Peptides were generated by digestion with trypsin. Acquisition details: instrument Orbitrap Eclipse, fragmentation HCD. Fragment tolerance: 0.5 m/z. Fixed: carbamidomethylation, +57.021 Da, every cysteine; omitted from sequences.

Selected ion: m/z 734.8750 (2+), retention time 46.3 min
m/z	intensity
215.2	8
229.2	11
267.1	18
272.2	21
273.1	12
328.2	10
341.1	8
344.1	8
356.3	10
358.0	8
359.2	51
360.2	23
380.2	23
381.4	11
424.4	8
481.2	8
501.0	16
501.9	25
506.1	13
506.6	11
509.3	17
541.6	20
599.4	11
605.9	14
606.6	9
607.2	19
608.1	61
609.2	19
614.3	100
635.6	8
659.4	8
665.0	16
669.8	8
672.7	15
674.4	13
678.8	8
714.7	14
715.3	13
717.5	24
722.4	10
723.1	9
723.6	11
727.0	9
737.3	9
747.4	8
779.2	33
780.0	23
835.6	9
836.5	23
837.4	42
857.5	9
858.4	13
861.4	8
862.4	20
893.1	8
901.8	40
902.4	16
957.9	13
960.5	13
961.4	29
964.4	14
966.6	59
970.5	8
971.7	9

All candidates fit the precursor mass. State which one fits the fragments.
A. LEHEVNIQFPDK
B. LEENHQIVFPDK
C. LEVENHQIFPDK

LEHEVNIQFPDK (A).

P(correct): 0.99
Fragment matches:
| m/z | ion |
|---|---|
| 608.1 | b5 |
| 359.2 | y3 |
| 380.2 | b3 |
| 609.2 | b5 isotope |
| 509.3 | b4 |
| 960.5 | y8 |
| 722.4 | b6 |
| 835.6 | b7 |
| 747.4 | y6 |
| 341.1 | y3-H2O |
| 481.2 | a4 |
| 678.8 | y11²⁺ |
| 215.2 | a2 |
| 861.4 | y7 |